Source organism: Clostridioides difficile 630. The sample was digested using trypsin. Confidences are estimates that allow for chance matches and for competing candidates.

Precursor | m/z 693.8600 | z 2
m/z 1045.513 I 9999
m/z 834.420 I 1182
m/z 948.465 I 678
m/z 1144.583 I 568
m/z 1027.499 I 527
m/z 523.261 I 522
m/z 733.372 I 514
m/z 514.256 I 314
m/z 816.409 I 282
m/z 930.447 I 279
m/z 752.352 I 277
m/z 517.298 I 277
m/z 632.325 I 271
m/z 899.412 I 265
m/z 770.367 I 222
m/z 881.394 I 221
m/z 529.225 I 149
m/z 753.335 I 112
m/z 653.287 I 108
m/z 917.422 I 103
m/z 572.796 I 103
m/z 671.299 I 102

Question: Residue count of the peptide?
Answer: Residue count: 13.

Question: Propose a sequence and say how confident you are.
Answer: ELVPNTTDAAVEK
Conf.: high

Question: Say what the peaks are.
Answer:
1045.513  y10
834.420  y8
948.465  y9
1144.583  y11
1027.499  y10-18
523.261  y10(2+)
733.372  y7
514.256  y10-18(2+)
816.409  y8-18
930.447  y9-18
517.298  y5
632.325  y6
529.225  internal PNTTD
572.796  y11(2+)

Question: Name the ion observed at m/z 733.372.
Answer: Ion: y7. m/z: 733.372. Corresponds to the last 7 residues (TDAAVEK), charge 1+.

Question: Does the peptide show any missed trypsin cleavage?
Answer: Zero missed sites.